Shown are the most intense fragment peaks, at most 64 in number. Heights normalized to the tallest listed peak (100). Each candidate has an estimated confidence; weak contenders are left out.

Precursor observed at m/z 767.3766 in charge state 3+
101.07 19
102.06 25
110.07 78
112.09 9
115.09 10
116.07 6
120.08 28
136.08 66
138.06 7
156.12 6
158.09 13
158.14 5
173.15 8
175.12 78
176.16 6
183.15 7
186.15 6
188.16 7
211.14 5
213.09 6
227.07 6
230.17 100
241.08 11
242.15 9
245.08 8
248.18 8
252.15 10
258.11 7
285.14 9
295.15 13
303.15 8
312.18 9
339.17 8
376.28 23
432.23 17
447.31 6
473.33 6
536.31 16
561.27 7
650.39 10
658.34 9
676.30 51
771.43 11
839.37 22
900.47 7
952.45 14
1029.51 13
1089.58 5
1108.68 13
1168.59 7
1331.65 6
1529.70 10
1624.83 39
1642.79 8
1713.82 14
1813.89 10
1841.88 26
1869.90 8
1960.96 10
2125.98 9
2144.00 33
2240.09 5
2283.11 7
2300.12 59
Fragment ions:
230.17: tag ion
110.07: immonium H
175.12: y1
136.08: immonium Y
2300.12: prec
676.30: b4
1624.83: y12
120.08: immonium F
1841.88: b13
102.06: immonium E
839.37: b5
101.07: immonium Q
432.23: b2
952.45: b6
1713.82: b12
1029.51: y8
158.09: y1-NH3
295.15: y2-NH3
771.43: y6
1529.70: b10
1813.89: a13
112.09: immonium R-NH3
285.14: int. FH
658.34: y5
312.18: y2
245.08: int. DE
1642.79: b11
1168.59: y9-NH3
900.47: y7
561.27: b3
1331.65: y10-NH3
227.07: int. DE-H2O
Peptide call: (+229.16)-SDEDYLYREELAQFHR
Confidence: 99%
PTMs: a TMT 6/10/11-plex tag on the N-terminus | Chemical formula: C99[13C]4H151N26[15N]O33 | Calculated monoisotopic mass: 2299.1072 Da | Precursor error: +0.3 ppm | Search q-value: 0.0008 | Source protein: NADPH--cytochrome P450 reductase (POR, P16435) | Location: 569-584 | Species: Homo sapiens

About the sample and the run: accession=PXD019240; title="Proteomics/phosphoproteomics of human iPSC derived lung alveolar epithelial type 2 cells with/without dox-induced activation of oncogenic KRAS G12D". The sample is from Homo sapiens. The sample: strain: iPSC line with NKX2-1 GFP and SFTPC tdTomato reporters; material: iPSC-derived alveolar epithelial type 2 cells; genotype: doxycycline-inducible KRAS G12D in AAVS1; extract: whole proteome; tmt mix: doxycycline vs vehicle. Proteins were proteolysed with trypsin. Tandem mass spectra were obtained on Q Exactive HF-X. Note that fragments of known charge are reported as if singly charged.